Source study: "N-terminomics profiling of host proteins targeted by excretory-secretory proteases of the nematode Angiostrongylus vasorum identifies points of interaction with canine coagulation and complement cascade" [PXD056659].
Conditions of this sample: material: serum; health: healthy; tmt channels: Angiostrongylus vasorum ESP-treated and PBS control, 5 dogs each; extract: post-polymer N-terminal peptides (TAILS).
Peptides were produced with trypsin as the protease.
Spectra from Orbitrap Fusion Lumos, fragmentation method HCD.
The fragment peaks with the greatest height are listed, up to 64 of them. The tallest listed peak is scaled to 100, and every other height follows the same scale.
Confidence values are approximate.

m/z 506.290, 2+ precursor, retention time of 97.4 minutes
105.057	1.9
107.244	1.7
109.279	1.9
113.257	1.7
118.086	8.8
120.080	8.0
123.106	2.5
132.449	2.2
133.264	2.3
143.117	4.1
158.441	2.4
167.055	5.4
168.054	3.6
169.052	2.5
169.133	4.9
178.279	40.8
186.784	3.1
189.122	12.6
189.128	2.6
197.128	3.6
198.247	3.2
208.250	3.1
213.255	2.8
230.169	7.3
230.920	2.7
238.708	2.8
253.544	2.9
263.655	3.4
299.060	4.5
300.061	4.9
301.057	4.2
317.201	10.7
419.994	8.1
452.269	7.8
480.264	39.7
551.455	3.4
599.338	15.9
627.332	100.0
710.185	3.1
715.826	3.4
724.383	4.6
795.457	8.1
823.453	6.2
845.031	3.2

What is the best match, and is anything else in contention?
[TMT6plex]-SYFPVAV
Confidence: 98%

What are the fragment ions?
118.086 → y1
189.122 → y2
317.201 → b1
480.264 → b2
627.332 → b3
724.383 → b4
823.453 → b5
452.269 → a2
599.338 → a3
795.457 → a5
169.133 → int PV-CO
197.128 → int PV
120.080 → immonium F
230.169 → cleaved tag

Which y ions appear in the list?
y1 and y2.